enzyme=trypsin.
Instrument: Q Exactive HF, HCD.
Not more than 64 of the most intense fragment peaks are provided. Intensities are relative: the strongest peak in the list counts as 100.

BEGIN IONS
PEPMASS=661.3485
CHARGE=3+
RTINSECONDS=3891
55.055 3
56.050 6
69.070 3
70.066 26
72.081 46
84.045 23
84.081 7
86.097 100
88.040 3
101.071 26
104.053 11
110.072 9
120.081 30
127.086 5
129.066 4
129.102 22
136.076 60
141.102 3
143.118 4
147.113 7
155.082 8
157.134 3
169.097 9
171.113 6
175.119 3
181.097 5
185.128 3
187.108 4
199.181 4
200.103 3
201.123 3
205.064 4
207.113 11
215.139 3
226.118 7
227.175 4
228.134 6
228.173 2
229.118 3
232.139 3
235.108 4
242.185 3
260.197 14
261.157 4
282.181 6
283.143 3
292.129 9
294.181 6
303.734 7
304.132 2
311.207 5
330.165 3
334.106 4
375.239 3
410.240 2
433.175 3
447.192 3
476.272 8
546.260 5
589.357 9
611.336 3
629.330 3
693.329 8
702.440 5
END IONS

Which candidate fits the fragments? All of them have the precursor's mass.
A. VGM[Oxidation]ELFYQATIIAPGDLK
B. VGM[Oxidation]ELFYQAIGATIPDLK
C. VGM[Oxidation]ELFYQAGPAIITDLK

VGM[Oxidation]ELFYQAGPAIITDLK, candidate C.

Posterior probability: 99%
Interpreted peaks: 70.066 is imm. P; 72.081 is imm. V; 84.045 is imm. E-H2O; 84.081 is imm. K-NH3; 86.097 is imm. L/I; 88.040 is imm. D; 101.071 is imm. Q; 104.053 is imm. M; 120.081 is imm. F; 127.086 is internal-GP-CO; 129.066 is internal-AG; 129.102 is a2; 136.076 is imm. Y; 141.102 is internal-PA-CO; 147.113 is y1; 155.082 is internal-GP; 157.134 is internal-AI-CO; 169.097 is internal-PA; 185.128 is internal-AI; 199.181 is internal-II-CO; 200.103 is internal-QA; 201.123 is internal-DL-CO; 205.064 is internal-GM[Oxidation]; 215.139 is internal-IT; 226.118 is internal-AGP; 227.175 is internal-II; 229.118 is internal-DL; 242.185 is y2-H2O; 260.197 is y2; 282.181 is internal-PAI; 292.129 is internal-YQ; 304.132 is b3; 330.165 is internal-ITD; 334.106 is internal-GM[Oxidation]E; 433.175 is b4; 447.192 is internal-GM[Oxidation]EL; 476.272 is y4; 546.260 is b5; 589.357 is y5; 629.330 is b6-CH4SO; 693.329 is b6; 702.440 is y6